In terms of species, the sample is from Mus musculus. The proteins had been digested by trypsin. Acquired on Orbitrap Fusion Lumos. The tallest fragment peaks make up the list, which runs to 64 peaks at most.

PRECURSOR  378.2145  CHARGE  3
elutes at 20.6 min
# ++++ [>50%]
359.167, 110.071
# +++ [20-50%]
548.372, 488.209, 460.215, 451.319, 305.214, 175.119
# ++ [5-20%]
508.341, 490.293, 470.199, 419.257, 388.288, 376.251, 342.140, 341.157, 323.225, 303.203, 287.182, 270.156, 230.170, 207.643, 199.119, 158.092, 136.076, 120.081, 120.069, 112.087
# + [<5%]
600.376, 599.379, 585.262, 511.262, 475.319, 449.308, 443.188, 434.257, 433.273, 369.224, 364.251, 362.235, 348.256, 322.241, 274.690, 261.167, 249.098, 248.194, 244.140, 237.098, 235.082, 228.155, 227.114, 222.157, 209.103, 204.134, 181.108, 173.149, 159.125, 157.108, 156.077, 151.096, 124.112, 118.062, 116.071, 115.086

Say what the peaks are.
451.319 [y1]; 548.372 [y2]; 274.690 [y2++]; 244.140 [b2]; 359.167 [b3]; 488.209 [b4]; 585.262 [b5]; 227.114 [b2-NH3]; 341.157 [b3-H2O]; 342.140 [b3-NH3]; 470.199 [b4-H2O]; 460.215 [a4]; 112.087 [Imm-R-NH3]; 305.214 [intact tag]

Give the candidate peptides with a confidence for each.
RSDEPPK(tmtpro) (prob. 0.95)

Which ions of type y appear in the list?
y1 and y2.